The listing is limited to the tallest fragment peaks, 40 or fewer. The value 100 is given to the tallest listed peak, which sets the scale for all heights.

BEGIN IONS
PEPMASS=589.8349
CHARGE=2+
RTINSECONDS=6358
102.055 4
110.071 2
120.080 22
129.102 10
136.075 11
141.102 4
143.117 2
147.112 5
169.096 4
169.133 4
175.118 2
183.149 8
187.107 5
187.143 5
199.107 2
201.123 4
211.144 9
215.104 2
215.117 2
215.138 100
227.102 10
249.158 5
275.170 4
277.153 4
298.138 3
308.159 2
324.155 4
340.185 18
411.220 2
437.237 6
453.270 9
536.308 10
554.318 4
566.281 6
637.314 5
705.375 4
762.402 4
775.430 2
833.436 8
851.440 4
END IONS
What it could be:
- APEPLELTLPV, very strong
Theoretical neutral mass: 1177.6594 Da | Precursor mass error: -3.6 ppm | Matched intensity: 65% | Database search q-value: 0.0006 | Protein: BPI fold-containing family B member 2 (BPIFB2, Q8N4F0) | Precursor neutral mass: 1177.655 Da | Cleavage: one end was not made by the enzyme
Explained peaks: {"215.138": "y2", "169.096": "b2", "298.138": "b3", "637.314": "b6", "851.440": "b8", "833.436": "b8-H2O", "141.102": "a2", "183.149": "PL-CO internal", "199.107": "PE-CO internal", "211.144": "PL internal", "227.102": "PE internal", "324.155": "PEP internal", "340.185": "EPL internal", "437.237": "PEPL internal", "453.270": "PLEL internal", "554.318": "PLELT internal", "566.281": "PEPLE internal", "102.055": "immonium E"}

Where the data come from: The study's record names Mycobacterium tuberculosis and Homo sapiens. Conditions of this sample: extract: FASP tryptic digest. Digest: trypsin. Tandem mass spectra were obtained on Q Exactive by means of HCD fragmentation.